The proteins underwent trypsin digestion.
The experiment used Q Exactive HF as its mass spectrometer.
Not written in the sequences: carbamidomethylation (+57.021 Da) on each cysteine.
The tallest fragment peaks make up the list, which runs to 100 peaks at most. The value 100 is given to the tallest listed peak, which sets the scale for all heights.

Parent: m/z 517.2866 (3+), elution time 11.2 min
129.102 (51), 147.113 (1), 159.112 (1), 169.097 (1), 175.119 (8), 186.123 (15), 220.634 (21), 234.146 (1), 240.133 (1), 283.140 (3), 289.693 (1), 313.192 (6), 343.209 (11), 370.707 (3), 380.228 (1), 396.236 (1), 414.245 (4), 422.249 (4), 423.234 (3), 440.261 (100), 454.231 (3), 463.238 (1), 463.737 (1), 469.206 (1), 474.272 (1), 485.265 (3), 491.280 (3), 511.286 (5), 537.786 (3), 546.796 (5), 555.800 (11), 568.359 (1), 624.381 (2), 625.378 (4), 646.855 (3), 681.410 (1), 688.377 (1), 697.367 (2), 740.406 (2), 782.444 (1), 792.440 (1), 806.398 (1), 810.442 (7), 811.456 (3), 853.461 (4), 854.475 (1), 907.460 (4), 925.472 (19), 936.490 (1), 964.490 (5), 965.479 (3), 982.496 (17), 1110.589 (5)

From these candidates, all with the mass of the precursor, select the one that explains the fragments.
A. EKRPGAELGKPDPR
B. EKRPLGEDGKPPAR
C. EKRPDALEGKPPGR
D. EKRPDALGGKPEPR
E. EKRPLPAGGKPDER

The answer is EKRPLGEDGKPPAR, option B.

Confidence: 99%
Fragment assignments: y4 440.261, y4++ 220.634, b8 925.472, b9 982.496, int GK 186.123, b10++ 555.800, y3 343.209, y1 175.119, b7 810.442, y6++ 313.192, b9-H2O 964.490, b10 1110.589, b10-H2O++ 546.796, parent-H2O+++ 511.286, y6 625.378, b8-H2O 907.460, b3 414.245, y4-H2O 422.249, y4-NH3 423.234, b8-H2O++ 454.231, y7++ 370.707, y12++ 646.855, y7 740.406, b5 624.381, b2-H2O 240.133, b6 681.410, b3-H2O 396.236, int PA 169.097, b7-H2O 792.440, y13+++ 474.272, b13++ 688.377, y9++ 463.737, y5 568.359, int GKPP 380.228, b8++ 463.238